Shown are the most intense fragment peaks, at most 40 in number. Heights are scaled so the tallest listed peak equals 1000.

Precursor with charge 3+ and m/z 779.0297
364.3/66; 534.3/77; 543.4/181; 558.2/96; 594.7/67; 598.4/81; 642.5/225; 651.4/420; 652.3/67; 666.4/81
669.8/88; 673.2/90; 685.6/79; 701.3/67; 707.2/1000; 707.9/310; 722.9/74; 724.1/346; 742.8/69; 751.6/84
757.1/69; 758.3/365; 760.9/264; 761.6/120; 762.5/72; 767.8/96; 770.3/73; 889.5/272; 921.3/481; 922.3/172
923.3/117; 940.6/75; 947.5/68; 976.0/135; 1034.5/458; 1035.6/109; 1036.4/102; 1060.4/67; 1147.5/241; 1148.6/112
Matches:
  TDTRNGEDNGKLLYC[+57.0215]SFC[+57.0215]GK, probable
Modified residues: carbamidomethylation on C15 and carbamidomethylation on C18 | Chemical formula: C96H151N29O35S2 | Calculated mass: 2334.0369 Da | Error: +13.0 ppm | Explained intensity: 68% | Cleavages seen: 9 of 19 | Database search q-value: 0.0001 | Stretches of unproven order: T1-D2, T3-D8, N9-G10, S16-F17, C18-K20
Peak annotations:
y3 364.3
b11²⁺ 594.7
y5 598.4
b12-H2O²⁺ 642.5
b12²⁺ 651.4
y18³⁺ 707.2
b13²⁺ 707.9
y12²⁺ 724.1
y6 758.3
b8 889.5
y7 921.3
y7 13C 922.3
y8 1034.5
y8 13C 1035.6
b10 1060.4
y9 1147.5
y9 13C 1148.6

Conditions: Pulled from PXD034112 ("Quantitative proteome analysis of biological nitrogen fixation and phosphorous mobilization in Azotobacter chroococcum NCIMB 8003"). The sample: organism: Azotobacter chroococcum; strain: NCIMB 8003; material: cells. Protease: trypsin. Acquisition: CID on Orbitrap Fusion. The fragment scans are low resolution (about ±0.5 m/z).